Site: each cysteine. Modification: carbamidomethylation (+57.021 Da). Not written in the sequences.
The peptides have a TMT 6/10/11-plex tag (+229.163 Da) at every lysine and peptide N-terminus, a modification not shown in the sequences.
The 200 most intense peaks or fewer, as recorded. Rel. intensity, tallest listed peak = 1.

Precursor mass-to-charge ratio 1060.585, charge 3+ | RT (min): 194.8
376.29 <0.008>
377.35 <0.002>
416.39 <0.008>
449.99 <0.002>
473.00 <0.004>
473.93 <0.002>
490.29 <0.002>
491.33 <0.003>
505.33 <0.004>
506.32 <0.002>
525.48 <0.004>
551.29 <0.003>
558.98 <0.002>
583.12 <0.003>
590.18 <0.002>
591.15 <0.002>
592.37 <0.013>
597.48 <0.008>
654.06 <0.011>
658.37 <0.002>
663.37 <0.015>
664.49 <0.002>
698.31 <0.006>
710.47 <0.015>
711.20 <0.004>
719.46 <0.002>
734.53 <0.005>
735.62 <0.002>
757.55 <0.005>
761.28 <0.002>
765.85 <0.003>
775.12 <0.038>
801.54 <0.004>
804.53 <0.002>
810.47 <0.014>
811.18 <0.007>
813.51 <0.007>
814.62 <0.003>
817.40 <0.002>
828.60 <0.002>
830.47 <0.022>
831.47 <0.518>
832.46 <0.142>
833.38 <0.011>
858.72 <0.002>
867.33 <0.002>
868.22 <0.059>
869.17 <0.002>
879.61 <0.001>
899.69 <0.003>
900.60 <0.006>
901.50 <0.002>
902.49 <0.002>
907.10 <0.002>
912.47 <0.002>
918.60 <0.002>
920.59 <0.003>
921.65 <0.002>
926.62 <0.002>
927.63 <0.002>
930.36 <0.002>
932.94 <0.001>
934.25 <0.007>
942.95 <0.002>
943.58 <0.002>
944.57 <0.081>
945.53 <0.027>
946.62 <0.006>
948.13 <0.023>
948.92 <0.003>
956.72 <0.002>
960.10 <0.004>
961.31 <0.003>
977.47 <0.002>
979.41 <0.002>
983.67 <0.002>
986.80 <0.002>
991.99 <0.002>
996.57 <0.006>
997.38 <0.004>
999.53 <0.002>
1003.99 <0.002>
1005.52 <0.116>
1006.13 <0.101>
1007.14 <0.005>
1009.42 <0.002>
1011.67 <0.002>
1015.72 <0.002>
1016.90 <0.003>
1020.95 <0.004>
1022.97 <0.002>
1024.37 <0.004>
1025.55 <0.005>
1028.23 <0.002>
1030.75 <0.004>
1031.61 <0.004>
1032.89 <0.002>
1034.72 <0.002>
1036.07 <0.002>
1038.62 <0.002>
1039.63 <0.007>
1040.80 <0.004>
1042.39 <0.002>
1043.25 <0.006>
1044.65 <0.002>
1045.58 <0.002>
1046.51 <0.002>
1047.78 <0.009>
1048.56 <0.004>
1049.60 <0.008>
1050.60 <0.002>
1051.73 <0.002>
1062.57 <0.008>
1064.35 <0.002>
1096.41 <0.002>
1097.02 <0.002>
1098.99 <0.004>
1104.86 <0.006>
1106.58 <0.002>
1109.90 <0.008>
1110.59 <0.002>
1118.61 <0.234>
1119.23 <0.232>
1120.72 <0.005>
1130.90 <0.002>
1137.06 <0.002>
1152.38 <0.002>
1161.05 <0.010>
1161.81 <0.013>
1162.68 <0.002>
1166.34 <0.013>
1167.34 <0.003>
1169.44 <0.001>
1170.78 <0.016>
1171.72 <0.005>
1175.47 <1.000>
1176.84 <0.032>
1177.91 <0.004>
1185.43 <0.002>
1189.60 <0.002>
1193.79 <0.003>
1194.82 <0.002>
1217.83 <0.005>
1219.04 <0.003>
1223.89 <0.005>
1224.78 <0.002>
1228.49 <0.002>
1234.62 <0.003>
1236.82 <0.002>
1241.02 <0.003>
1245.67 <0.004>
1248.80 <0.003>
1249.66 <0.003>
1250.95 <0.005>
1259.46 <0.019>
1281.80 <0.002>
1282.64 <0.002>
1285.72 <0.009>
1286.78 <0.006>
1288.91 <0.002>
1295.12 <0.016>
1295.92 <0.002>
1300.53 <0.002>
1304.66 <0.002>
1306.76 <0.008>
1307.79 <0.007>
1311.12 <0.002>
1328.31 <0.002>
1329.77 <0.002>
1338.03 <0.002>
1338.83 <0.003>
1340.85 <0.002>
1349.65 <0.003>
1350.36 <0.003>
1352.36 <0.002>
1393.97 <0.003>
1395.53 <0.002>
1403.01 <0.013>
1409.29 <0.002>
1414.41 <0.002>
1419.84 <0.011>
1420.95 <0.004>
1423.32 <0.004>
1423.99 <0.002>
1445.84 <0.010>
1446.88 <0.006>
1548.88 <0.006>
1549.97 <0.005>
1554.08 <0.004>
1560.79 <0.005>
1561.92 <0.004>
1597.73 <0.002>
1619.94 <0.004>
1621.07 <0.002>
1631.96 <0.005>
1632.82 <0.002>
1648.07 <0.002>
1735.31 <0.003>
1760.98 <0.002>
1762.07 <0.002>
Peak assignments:
831.47: y6
944.57: y7
775.12: b10++
868.22: b12++
948.13: b13++
1005.52: b14++
1118.61: b16++
1175.47: b17++
1176.84: b7-NH3
832.46: y6 isotope
945.53: y7 isotope
1177.91: b7-NH3 isotope
Best match: AKVYEGSILEADCDILIPAASEK (0.99)
Molecular formula: C133[13C]12H238N29[15N]3O44S | Calculated mass: 3178.7404 Da | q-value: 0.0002 | Order not fixed by the main ion series: A1-E10, A11-D12, P18-K23

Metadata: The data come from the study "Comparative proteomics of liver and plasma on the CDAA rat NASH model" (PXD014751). Source species: Rattus norvegicus. Conditions of this sample: strain: Han Wistar (RjHan:WI); time: 12 weeks on diet; diet: CDAA and CSAA animals mixed in one TMT plex. The protease used was trypsin. Spectra were acquired by CID fragmentation; the instrument was Orbitrap Fusion Lumos. MS2 resolution: low (0.5 m/z tolerance).